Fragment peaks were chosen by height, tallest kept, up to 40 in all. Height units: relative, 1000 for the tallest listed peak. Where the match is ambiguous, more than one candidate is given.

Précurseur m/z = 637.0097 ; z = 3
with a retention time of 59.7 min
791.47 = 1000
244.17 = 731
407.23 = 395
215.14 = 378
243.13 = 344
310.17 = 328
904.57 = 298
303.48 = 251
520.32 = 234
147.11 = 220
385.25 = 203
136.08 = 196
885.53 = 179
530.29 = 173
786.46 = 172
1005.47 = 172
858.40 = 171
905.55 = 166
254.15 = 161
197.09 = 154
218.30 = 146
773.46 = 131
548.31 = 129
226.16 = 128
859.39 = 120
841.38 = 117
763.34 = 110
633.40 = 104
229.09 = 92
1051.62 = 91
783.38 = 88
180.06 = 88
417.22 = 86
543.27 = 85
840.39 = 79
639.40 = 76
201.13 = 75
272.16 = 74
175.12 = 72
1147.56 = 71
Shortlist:
  LESVNNSNFIGTILYPK: 0.99
Mods: none; Theoretical neutral mass: 1907.9993 Da; Mass error: +4.2 ppm; Bond coverage: 9 of 16; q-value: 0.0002; Observed mass: 1908.007 Da; Order taken from the database: L1-E2, S3-N8, G11-T12
Fragment ions: Y immonium = 136.08; y1 = 147.11; a2 = 215.14; y2-H2O = 226.16; internal NN = 229.09; b2 = 243.13; y2 = 244.17; internal IGT-H2O = 254.15; internal IGT = 272.16; internal IGTI = 385.25; y3 = 407.23; y4 = 520.32; y5 = 633.40; y7-H2O = 773.46; y7 = 791.47; b8-H2O = 840.39; b8 = 858.40; b9 = 1005.47; y9 = 1051.62

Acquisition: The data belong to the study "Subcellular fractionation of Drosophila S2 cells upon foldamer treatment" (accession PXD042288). Taxonomy: Drosophila melanogaster. Recorded for this sample: material: cultured cells; medium: Schneider's Drosophila medium; time: 48 h. Enzyme: trypsin. Instrument = Q Exactive HF; fragmentation = HCD.